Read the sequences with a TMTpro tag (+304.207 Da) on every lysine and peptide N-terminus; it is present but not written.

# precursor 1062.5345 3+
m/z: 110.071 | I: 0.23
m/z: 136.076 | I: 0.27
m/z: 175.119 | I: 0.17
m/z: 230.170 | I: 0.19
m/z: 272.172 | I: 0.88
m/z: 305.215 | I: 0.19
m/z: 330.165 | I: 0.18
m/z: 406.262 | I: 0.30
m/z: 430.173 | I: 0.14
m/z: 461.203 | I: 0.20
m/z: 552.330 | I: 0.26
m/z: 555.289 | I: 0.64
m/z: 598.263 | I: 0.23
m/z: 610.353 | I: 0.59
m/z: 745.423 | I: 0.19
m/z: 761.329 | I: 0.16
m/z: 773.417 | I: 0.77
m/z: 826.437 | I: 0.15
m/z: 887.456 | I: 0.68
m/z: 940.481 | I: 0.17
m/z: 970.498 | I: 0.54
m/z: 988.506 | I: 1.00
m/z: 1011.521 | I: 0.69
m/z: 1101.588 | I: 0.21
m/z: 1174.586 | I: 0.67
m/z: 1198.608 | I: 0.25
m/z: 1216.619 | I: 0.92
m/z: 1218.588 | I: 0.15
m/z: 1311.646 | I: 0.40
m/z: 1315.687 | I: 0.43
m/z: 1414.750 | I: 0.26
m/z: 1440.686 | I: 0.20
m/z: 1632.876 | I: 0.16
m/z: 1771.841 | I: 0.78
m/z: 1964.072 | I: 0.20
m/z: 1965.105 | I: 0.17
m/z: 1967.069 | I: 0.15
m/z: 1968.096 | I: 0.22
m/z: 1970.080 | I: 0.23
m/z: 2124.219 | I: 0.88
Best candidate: TFGYNTIDVVPAYEHYANSALPGEPR
Estimated confidence: 99%
Competing matches: none
Mods: only the fixed ones
Elemental formula: C139[13C]7H214N34[15N]2O44
Monoisotopic mass: 3184.5790 Da
Share of listed intensity explained: 83%
Bonds covered: 18 of 25
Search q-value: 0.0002
Species: Mus musculus
Neutral mass: 3184.582 Da
Fragment matches:
175.119: y1
272.172: y2
555.289: y5
826.437: y8
940.481: y9
1011.521: y10
1174.586: y11
1311.646: y12
1440.686: y13
1771.841: y16
406.262: b1
610.353: b3
773.417: b4
887.456: b5
988.506: b6
1101.588: b7
1216.619: b8
1315.687: b9
1414.750: b10
970.498: b6-H2O
1198.608: b8-H2O
745.423: a4
330.165: int(TID)
430.173: int(YEH)
461.203: int(PAYE)
598.263: int(PAYEH)
761.329: int(PAYEHY)
110.071: immonium H
136.076: immonium Y
305.215: intact tag

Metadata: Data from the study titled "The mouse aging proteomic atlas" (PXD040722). The specimen is from Mus musculus. Proteins were digested with trypsin. Spectra from Orbitrap Fusion Lumos.